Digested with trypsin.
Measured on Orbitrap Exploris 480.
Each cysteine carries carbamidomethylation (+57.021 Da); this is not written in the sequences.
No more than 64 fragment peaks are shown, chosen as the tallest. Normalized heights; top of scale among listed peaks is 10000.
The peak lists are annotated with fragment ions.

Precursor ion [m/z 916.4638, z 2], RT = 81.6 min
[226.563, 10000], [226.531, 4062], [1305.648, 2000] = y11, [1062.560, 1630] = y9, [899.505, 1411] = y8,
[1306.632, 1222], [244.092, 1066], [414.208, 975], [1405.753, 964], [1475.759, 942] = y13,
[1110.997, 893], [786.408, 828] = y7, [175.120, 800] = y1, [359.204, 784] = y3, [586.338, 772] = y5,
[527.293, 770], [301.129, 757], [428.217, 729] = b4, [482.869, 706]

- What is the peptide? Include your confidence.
  IDQAVDQYLAELNPSR (confident, 99%)

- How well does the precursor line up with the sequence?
  theoretical_mz=916.4629; error=+1.0 ppm.